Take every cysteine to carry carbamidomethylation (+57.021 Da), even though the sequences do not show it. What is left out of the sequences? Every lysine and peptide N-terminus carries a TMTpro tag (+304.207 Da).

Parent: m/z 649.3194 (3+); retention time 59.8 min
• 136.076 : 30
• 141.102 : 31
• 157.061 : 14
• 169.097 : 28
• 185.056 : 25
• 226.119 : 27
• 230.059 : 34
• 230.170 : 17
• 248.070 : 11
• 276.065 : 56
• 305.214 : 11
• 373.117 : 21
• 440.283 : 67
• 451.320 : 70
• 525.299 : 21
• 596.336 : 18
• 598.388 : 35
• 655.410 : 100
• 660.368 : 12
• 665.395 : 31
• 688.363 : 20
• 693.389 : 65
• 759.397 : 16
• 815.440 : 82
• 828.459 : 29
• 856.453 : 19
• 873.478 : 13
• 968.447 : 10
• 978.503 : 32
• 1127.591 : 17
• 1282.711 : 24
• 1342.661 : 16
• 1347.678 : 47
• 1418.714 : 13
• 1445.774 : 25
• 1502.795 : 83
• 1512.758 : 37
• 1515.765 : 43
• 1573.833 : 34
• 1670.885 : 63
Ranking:
#1 CDPAGYYCGFK	0.99
Modified residues: only the fixed ones
Formula: C75[13C]14H130N16[15N]4O24S2
Theoretical neutral mass: 1944.9359 Da
Precursor mass error: +0.2 ppm
Matched intensity: 30%
Bonds covered: 5 of 10
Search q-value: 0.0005
Source protein: Proteasome subunit alpha type-6 (Psma6, P60901)
Organism: Rattus norvegicus
Order taken from the database: C1-Y6
Annotated peaks: y1 at 451.320, y2 at 598.388, y3 at 655.410, y4 at 815.440, y5 at 978.503, b6 at 968.447, internal PAG at 226.119, immonium Y at 136.076, tag ion at 305.214

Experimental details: Material from Rattus norvegicus was analysed. Conditions of this sample: material: hippocampus; time: young adult (8 weeks old at start); tmt mix: ethanol gavage and water gavage rats; fraction: 8. For digestion, trypsin was used. Instrument | Q Exactive HF.